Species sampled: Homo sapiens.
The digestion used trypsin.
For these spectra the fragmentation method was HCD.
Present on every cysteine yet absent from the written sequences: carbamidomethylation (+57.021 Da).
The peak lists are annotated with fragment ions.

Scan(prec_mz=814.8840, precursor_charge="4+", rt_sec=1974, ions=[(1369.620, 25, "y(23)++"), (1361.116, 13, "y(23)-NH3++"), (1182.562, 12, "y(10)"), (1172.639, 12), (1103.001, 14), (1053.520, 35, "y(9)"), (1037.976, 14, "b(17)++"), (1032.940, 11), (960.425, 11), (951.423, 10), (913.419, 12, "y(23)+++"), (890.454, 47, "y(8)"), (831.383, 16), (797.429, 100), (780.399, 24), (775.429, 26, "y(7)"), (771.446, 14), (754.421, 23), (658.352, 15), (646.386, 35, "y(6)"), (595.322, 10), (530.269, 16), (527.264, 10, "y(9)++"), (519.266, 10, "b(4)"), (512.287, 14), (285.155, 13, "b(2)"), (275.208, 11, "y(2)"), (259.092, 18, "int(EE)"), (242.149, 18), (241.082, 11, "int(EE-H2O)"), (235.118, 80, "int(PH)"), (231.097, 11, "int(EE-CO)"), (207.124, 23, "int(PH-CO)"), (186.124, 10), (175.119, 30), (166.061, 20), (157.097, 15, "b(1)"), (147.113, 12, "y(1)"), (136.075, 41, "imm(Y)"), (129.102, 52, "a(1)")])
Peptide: [Carbamyl]-LQPHPGLEKKEEEEEEEEYDEGSNLKK 90%
Modifications: carbamylation on the N-terminus
Precursor mass error: +0.4 ppm
Explained intensity: 59%
Cleavages seen: 10 of 26
Precursor neutral mass: 3255.507 Da
Residues whose order the peaks leave open: P3-H4, P5-E17, G22-L25